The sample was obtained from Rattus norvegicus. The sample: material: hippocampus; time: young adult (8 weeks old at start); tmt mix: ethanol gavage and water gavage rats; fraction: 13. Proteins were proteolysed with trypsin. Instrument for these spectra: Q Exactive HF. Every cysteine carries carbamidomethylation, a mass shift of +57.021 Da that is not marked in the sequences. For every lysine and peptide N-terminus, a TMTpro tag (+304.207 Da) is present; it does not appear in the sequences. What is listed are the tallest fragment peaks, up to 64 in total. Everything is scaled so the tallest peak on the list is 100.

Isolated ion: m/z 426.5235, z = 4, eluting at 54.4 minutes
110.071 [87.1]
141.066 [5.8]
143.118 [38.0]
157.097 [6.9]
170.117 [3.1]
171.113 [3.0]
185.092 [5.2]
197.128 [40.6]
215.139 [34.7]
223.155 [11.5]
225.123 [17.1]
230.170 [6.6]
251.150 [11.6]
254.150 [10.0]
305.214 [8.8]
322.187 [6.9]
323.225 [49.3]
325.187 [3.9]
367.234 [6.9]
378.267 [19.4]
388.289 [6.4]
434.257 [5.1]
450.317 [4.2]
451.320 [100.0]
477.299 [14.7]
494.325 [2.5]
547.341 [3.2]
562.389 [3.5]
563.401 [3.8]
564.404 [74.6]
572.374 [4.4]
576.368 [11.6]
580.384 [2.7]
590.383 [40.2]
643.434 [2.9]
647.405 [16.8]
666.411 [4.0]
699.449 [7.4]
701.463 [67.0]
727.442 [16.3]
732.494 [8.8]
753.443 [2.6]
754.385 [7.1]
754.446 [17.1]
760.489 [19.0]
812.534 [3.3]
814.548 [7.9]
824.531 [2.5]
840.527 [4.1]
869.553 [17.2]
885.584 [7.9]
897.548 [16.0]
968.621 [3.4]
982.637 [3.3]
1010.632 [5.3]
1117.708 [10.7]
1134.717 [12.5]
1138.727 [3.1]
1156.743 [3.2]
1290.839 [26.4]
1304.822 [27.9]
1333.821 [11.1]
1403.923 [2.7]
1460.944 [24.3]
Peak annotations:
  451.320 y1
  110.071 Imm-H
  564.404 y2
  701.463 y3
  576.368 a3
  305.214 whole tag
  885.584 y5
  814.548 y4
  322.187 internal ALH
  434.257 b1
  968.621 y6-H2O
  1156.743 y8
  547.341 b2
  1138.727 y8-H2O
Proposed peptide: ELGITALHIK
Confidence in the match: very strong
Modified residues: only the fixed ones
Molecular formula: C66[13C]14H137N15[15N]4O20
Bond coverage: 7 of 9
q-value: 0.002
Observed mass: 1702.065 Da
Order taken from the database: G3-T5